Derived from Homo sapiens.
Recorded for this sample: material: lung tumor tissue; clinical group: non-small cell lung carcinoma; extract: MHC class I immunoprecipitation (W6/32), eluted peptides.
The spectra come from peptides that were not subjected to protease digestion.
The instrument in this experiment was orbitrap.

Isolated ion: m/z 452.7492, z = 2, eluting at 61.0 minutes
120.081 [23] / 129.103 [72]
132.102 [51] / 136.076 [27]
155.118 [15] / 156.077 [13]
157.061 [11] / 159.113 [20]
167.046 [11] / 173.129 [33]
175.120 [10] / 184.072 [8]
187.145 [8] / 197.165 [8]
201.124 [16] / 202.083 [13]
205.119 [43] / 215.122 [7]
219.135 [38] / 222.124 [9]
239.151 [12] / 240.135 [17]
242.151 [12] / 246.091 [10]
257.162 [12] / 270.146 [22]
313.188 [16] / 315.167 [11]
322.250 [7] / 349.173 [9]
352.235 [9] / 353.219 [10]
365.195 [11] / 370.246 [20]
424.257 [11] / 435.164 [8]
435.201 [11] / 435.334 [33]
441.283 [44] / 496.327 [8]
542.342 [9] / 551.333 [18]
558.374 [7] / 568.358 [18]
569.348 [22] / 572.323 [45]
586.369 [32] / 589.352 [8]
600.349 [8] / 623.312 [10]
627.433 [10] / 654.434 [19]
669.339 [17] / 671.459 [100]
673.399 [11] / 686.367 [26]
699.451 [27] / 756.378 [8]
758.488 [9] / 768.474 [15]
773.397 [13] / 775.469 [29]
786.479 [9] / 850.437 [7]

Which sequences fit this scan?
KQLAMNSI, secure

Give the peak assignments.
y1 (132.102), y2 (219.135), b2 (257.162), b3 (370.246), b4 (441.283), b5 (572.323), b6 (686.367), b7 (773.397), y2-H2O (201.124), y3-H2O (315.167), b2-H2O (239.151), b2-NH3 (240.135), b3-H2O (352.235), b3-NH3 (353.219), b4-NH3 (424.257), b6-NH3 (669.339), b7-NH3 (756.378), int QLA (313.188)